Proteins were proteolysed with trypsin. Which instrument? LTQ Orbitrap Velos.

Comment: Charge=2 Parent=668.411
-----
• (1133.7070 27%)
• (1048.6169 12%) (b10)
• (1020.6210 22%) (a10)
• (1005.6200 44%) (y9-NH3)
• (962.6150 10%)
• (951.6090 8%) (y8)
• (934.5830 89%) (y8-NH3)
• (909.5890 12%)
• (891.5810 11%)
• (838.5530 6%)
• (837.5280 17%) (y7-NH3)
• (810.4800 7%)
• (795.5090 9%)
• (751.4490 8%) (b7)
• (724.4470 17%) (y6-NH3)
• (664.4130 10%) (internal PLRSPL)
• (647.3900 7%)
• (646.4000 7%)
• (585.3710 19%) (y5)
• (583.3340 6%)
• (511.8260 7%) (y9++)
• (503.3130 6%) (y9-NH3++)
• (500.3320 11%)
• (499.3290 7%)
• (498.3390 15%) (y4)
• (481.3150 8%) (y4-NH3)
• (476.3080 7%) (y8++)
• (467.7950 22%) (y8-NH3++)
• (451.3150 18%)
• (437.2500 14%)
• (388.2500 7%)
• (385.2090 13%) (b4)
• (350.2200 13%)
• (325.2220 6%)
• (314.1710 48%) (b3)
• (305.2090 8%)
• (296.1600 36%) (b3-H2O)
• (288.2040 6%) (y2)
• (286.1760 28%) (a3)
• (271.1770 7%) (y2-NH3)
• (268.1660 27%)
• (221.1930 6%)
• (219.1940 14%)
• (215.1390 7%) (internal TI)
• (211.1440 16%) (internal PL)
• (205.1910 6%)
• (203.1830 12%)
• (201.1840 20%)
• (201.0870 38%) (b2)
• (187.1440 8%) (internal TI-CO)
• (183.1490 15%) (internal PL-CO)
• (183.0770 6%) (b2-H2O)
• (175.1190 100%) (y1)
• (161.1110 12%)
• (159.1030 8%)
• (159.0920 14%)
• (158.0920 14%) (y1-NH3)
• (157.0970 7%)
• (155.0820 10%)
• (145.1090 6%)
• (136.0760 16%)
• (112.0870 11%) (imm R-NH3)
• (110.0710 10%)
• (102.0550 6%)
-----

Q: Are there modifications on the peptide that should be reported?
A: Yes, it carries acetylation on the N-terminus.

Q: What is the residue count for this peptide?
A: The peptide has 12 residues.

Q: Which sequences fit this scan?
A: [Acetyl]-GTIAPLRSPLIR, 0.99

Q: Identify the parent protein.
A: Urease accessory protein UreD (PTTT1_LOCUS42006, A0A8J9T3F5), residues 2 to 13.